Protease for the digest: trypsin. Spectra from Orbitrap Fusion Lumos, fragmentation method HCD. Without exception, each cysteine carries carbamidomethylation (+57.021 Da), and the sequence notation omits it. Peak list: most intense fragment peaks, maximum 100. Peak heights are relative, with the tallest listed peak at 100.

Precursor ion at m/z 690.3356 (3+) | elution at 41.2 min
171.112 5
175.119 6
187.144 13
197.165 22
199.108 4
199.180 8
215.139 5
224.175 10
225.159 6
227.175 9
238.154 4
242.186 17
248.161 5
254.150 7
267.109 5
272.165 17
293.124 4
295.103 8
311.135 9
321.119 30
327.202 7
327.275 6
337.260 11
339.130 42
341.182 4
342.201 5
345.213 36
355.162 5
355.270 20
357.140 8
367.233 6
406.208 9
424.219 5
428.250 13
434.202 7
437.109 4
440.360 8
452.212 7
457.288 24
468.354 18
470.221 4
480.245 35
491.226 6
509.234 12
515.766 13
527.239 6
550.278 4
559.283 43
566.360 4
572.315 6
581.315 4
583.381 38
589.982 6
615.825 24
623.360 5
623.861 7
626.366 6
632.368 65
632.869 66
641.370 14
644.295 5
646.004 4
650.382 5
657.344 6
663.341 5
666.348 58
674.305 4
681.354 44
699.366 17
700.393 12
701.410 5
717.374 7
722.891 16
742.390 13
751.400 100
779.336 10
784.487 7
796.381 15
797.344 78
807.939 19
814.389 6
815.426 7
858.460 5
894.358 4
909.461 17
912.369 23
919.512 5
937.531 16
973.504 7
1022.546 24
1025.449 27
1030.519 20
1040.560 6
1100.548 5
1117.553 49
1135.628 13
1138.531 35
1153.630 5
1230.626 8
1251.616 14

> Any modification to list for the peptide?
Yes. What should be reported: phosphorylation on S3.

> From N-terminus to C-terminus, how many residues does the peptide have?
Residue count: 20.

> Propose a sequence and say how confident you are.
EGS[Phospho]TLGLTISGGTDKDGKPR - fairly confident or EGST[Phospho]LGLTISGGTDKDGKPR - doubtful
The fragments leave the site open.

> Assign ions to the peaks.
175.119 → y1
357.140 → b4-H3PO4
437.109 → b4-H2O
457.288 → y4
470.221 → b5-H3PO4
515.766 → y10++
527.239 → b6-H3PO4
550.278 → y11-H2O++
559.283 → y11++
572.315 → y5
615.825 → y12++
657.344 → y13-H2O++
666.348 → y13++
722.891 → y14++
742.390 → y15-H2O++
751.400 → y15++
807.939 → y16++
815.426 → y7
858.460 → y17++
973.504 → y9
1030.519 → y10
1117.553 → y11
1230.626 → y12

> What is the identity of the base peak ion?
It is y15++ at m/z 751.400: the last 15 residues (GLTISGGTDKDGKPR), charge 2+.

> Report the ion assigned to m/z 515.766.
Peak m/z 515.766 -> y10++: the last 10 residues (GGTDKDGKPR), charge 2+.